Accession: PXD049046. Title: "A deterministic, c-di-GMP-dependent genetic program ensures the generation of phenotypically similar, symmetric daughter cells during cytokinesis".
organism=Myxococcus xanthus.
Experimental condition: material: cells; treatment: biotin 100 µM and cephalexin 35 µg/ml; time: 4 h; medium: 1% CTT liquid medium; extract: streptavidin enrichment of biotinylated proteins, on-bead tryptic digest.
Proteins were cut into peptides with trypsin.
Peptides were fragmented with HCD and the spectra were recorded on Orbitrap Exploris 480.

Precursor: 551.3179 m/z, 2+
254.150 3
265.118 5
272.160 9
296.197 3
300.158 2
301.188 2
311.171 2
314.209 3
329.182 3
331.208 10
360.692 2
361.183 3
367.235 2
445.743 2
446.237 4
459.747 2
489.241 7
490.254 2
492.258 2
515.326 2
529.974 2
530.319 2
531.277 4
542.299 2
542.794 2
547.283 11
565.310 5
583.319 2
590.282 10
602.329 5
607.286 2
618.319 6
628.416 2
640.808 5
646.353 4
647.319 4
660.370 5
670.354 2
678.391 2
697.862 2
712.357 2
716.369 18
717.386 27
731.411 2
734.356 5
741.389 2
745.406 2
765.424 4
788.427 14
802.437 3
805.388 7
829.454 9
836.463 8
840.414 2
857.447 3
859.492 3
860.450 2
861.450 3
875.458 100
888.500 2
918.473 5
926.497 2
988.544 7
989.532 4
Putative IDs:
1. IISAGLTDVGR, secure, 99%
Modified residues: none | Formula: C47H84N14O16 | Calculated mass: 1100.6190 Da | Error: +2.1 ppm | Share of listed intensity explained: 54% | Bonds covered: 8 of 10 | From protein: Protein phosphatase (BHS09_26880, A0A4Y6B9V7) | Protein positions: 15-25 | Protein's organism: Myxococcus xanthus | Residues the ladder does not order: V9-R11
Peak labels: y9 = 875.458, y7 = 717.386, y8 = 788.427, y5 = 547.283, y3 = 331.208, int(ISA) = 272.160, y10 = 988.544, y6 = 660.370, y4 = 446.237, b3 = 314.209, b3-H2O = 296.197, int(ISA-H2O) = 254.150, y9-H2O = 857.447, int(ISAG) = 329.182, b4-H2O = 367.235